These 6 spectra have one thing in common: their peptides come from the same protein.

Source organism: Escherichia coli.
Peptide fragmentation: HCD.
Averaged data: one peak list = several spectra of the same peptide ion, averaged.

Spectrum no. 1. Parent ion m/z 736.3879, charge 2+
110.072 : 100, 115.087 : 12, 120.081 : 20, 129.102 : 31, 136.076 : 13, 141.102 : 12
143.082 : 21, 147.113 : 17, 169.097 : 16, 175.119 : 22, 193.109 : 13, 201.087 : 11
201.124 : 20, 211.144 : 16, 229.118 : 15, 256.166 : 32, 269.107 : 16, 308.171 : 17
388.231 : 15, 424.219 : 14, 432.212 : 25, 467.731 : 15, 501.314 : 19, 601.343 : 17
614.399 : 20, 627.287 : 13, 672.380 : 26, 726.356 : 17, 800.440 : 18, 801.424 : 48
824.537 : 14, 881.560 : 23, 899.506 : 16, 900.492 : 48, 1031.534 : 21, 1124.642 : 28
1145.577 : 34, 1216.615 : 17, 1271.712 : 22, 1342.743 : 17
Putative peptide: AALANMVQ[Deamidated]AAQNLR
Confidence in the match: 0.99
Alternative assignments: none
Interpreted peaks:
110.072 : 100 [unknown], 115.087 : 12 [a2], 120.081 : 20 [unknown], 129.102 : 31 [unknown], 136.076 : 13 [unknown], 141.102 : 12 [unknown]
143.082 : 21 [b2], 147.113 : 17 [unknown], 169.097 : 16 [unknown], 175.119 : 22 [y1], 193.109 : 13 [unknown], 201.087 : 11 [unknown]
201.124 : 20 [unknown], 211.144 : 16 [unknown], 229.118 : 15 [unknown], 256.166 : 32 [b3], 269.107 : 16 [unknown], 308.171 : 17 [unknown]
388.231 : 15 [unknown], 424.219 : 14 [b5-NH3], 432.212 : 25 [unknown], 467.731 : 15 [unknown], 501.314 : 19 [unknown], 601.343 : 17 [y5]
614.399 : 20 [unknown], 627.287 : 13 [unknown], 672.380 : 26 [y6], 726.356 : 17 [unknown], 800.440 : 18 [unknown], 801.424 : 48 [y7]
824.537 : 14 [unknown], 881.560 : 23 [unknown], 899.506 : 16 [unknown], 900.492 : 48 [y8], 1031.534 : 21 [y9], 1124.642 : 28 [unknown]
1145.577 : 34 [y10], 1216.615 : 17 [y11], 1271.712 : 22 [unknown], 1342.743 : 17 [unknown]

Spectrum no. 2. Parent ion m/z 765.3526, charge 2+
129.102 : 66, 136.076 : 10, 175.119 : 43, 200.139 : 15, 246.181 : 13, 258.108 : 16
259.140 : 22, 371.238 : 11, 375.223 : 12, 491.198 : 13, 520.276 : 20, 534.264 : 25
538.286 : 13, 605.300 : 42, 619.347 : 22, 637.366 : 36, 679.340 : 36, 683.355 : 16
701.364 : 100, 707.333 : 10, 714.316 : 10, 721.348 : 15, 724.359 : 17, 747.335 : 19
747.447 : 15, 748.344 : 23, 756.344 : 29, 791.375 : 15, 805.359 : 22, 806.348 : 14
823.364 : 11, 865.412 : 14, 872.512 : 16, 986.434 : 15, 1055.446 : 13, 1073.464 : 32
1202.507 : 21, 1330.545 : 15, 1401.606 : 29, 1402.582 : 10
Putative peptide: KAQESYW[Dioxidation]AGNSTR
Confidence in the match: 0.99
Alternative assignments: none
Interpreted peaks:
129.102 : 66 [unknown], 136.076 : 10 [immonium Y], 175.119 : 43 [y1], 200.139 : 15 [b2], 246.181 : 13 [unknown], 258.108 : 16 [QE internal]
259.140 : 22 [y2-NH3], 371.238 : 11 [unknown], 375.223 : 12 [unknown], 491.198 : 13 [unknown], 520.276 : 20 [unknown], 534.264 : 25 [y5]
538.286 : 13 [unknown], 605.300 : 42 [y6], 619.347 : 22 [unknown], 637.366 : 36 [unknown], 679.340 : 36 [a6], 683.355 : 16 [unknown]
701.364 : 100 [unknown], 707.333 : 10 [b6], 714.316 : 10 [unknown], 721.348 : 15 [unknown], 724.359 : 17 [unknown], 747.335 : 19 [unknown]
747.447 : 15 [unknown], 748.344 : 23 [unknown], 756.344 : 29 [prec-H2O²⁺], 791.375 : 15 [unknown], 805.359 : 22 [y7-H2O], 806.348 : 14 [y7-NH3]
823.364 : 11 [y7], 865.412 : 14 [unknown], 872.512 : 16 [unknown], 986.434 : 15 [y8], 1055.446 : 13 [y9-H2O], 1073.464 : 32 [y9]
1202.507 : 21 [y10], 1330.545 : 15 [unknown], 1401.606 : 29 [y12], 1402.582 : 10 [unknown]

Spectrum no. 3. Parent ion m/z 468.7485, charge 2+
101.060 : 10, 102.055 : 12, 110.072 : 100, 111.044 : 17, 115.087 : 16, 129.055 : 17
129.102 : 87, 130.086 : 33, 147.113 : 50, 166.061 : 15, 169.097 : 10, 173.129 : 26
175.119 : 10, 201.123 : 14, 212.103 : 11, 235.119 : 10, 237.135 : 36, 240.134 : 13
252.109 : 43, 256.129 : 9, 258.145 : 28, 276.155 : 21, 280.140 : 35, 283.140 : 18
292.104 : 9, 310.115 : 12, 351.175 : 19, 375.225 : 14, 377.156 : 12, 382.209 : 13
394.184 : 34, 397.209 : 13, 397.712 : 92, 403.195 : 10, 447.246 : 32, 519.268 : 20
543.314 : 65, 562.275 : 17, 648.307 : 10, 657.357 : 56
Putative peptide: [Carbamyl]-VHNPAVEK
Confidence in the match: 0.99
Alternative assignments: none
Interpreted peaks:
101.060 : 10 [unknown], 102.055 : 12 [immonium E], 110.072 : 100 [immonium H], 111.044 : 17 [unknown], 115.087 : 16 [a1], 129.055 : 17 [unknown]
129.102 : 87 [y1-H2O], 130.086 : 33 [y1-NH3], 147.113 : 50 [y1], 166.061 : 15 [unknown], 169.097 : 10 [PA internal], 173.129 : 26 [unknown]
175.119 : 10 [unknown], 201.123 : 14 [unknown], 212.103 : 11 [NP internal], 235.119 : 10 [unknown], 237.135 : 36 [unknown], 240.134 : 13 [unknown]
252.109 : 43 [HN internal], 256.129 : 9 [unknown], 258.145 : 28 [y2-H2O], 276.155 : 21 [y2], 280.140 : 35 [b2], 283.140 : 18 [NPA internal]
292.104 : 9 [unknown], 310.115 : 12 [unknown], 351.175 : 19 [unknown], 375.225 : 14 [y3], 377.156 : 12 [b3-NH3], 382.209 : 13 [NPAV internal]
394.184 : 34 [b3], 397.209 : 13 [PAVE internal], 397.712 : 92 [y7²⁺], 403.195 : 10 [unknown], 447.246 : 32 [unknown], 519.268 : 20 [unknown]
543.314 : 65 [y5], 562.275 : 17 [b5], 648.307 : 10 [unknown], 657.357 : 56 [y6]

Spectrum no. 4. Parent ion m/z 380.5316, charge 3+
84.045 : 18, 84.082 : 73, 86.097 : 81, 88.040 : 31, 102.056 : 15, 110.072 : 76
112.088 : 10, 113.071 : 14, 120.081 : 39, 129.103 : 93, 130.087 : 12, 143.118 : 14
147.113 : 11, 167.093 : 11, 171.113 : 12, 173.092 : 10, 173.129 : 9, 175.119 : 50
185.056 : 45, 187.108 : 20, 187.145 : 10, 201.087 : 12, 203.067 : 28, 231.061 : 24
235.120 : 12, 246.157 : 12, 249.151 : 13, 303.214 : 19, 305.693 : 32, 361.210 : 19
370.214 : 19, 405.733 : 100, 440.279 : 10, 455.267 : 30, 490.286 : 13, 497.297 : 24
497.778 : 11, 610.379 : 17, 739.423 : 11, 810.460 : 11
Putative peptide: DDVAELH[Carbamidomethyl]KR
Confidence in the match: 0.98
Alternative assignments: none
Interpreted peaks:
84.045 : 18 [immonium E-H2O], 84.082 : 73 [immonium K-NH3], 86.097 : 81 [immonium L/I], 88.040 : 31 [a1], 102.056 : 15 [immonium E], 110.072 : 76 [immonium H]
112.088 : 10 [immonium R-NH3], 113.071 : 14 [unknown], 120.081 : 39 [unknown], 129.103 : 93 [unknown], 130.087 : 12 [unknown], 143.118 : 14 [VA-CO internal]
147.113 : 11 [unknown], 167.093 : 11 [unknown], 171.113 : 12 [VA internal], 173.092 : 10 [AE-CO internal], 173.129 : 9 [unknown], 175.119 : 50 [y1]
185.056 : 45 [unknown], 187.108 : 20 [unknown], 187.145 : 10 [unknown], 201.087 : 12 [AE internal], 203.067 : 28 [a2], 231.061 : 24 [b2]
235.120 : 12 [unknown], 246.157 : 12 [unknown], 249.151 : 13 [y3²⁺], 303.214 : 19 [y2], 305.693 : 32 [y4²⁺], 361.210 : 19 [y5-H2O²⁺]
370.214 : 19 [y5²⁺], 405.733 : 100 [y6²⁺], 440.279 : 10 [unknown], 455.267 : 30 [y7²⁺], 490.286 : 13 [unknown], 497.297 : 24 [y3]
497.778 : 11 [unknown], 610.379 : 17 [y4], 739.423 : 11 [y5], 810.460 : 11 [y6]

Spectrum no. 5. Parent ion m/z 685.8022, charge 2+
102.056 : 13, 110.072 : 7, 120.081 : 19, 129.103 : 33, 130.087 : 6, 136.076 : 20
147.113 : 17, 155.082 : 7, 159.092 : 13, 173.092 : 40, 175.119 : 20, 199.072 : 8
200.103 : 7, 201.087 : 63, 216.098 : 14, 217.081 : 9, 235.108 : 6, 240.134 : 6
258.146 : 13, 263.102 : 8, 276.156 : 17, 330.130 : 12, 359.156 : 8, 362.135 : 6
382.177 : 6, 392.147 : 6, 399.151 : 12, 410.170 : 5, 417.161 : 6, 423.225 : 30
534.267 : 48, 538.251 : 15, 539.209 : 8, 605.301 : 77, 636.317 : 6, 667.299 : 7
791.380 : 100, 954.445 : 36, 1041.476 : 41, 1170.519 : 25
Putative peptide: AQ[Deamidated]ESYWAGNSTR
Confidence in the match: 0.99
Alternative assignments: none
Interpreted peaks:
102.056 : 13 [immonium E], 110.072 : 7 [unknown], 120.081 : 19 [unknown], 129.103 : 33 [unknown], 130.087 : 6 [unknown], 136.076 : 20 [immonium Y]
147.113 : 17 [unknown], 155.082 : 7 [unknown], 159.092 : 13 [immonium W], 173.092 : 40 [a2], 175.119 : 20 [y1], 199.072 : 8 [ES-H2O internal]
200.103 : 7 [unknown], 201.087 : 63 [b2], 216.098 : 14 [unknown], 217.081 : 9 [ES internal], 235.108 : 6 [unknown], 240.134 : 6 [unknown]
258.146 : 13 [unknown], 263.102 : 8 [unknown], 276.156 : 17 [unknown], 330.130 : 12 [b3], 359.156 : 8 [unknown], 362.135 : 6 [unknown]
382.177 : 6 [unknown], 392.147 : 6 [unknown], 399.151 : 12 [b4-H2O], 410.170 : 5 [unknown], 417.161 : 6 [b4], 423.225 : 30 [unknown]
534.267 : 48 [y5], 538.251 : 15 [unknown], 539.209 : 8 [unknown], 605.301 : 77 [y6], 636.317 : 6 [unknown], 667.299 : 7 [unknown]
791.380 : 100 [y7], 954.445 : 36 [y8], 1041.476 : 41 [y9], 1170.519 : 25 [y10]

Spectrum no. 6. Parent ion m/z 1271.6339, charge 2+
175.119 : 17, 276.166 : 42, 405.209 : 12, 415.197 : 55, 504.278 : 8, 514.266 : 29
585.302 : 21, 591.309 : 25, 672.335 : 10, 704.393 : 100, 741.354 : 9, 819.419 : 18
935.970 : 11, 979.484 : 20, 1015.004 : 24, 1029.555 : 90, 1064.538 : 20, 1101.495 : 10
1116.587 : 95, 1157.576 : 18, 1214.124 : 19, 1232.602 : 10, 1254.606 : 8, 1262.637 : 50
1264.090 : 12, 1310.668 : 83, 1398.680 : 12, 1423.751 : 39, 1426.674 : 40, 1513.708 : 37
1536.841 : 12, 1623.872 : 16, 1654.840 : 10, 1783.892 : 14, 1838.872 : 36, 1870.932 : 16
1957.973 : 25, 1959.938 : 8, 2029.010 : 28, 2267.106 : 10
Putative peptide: DLWVASSC[Carbamidomethyl]SLLH[Carbamidomethyl]SPIDLSVETR
Confidence in the match: 0.99
Alternative assignments: none
Interpreted peaks:
175.119 : 17 [y1], 276.166 : 42 [y2], 405.209 : 12 [y3], 415.197 : 55 [b3], 504.278 : 8 [y4], 514.266 : 29 [b4]
585.302 : 21 [b5], 591.309 : 25 [y5], 672.335 : 10 [b6], 704.393 : 100 [y6], 741.354 : 9 [b7-H2O], 819.419 : 18 [y7]
935.970 : 11 [y16²⁺], 979.484 : 20 [y17²⁺], 1015.004 : 24 [y18²⁺], 1029.555 : 90 [y9], 1064.538 : 20 [y19²⁺], 1101.495 : 10 [b10-H2O]
1116.587 : 95 [y10], 1157.576 : 18 [y20²⁺], 1214.124 : 19 [y21²⁺], 1232.602 : 10 [b11], 1254.606 : 8 [unknown], 1262.637 : 50 [prec-H2O²⁺]
1264.090 : 12 [unknown], 1310.668 : 83 [y11], 1398.680 : 12 [a12], 1423.751 : 39 [y12], 1426.674 : 40 [b12], 1513.708 : 37 [b13]
1536.841 : 12 [y13], 1623.872 : 16 [y14], 1654.840 : 10 [unknown], 1783.892 : 14 [y15], 1838.872 : 36 [b16], 1870.932 : 16 [y16]
1957.973 : 25 [y17], 1959.938 : 8 [unknown], 2029.010 : 28 [y18], 2267.106 : 10 [b20]

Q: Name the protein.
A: 5-methyltetrahydropteroyltriglutamate--homocysteine methyltransferase (metE, P25665).

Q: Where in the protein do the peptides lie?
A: KAQESYWAGNSTR (21-33), AQESYWAGNSTR (22-33), DDVAELHKR (271-279), DLWVASSCSLLHSPIDLSVETR (316-337), VHNPAVEK (387-394), AALANMVQAAQNLR (738-751).

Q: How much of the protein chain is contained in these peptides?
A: The coverage comes to 66 of 753 residues, or 9%.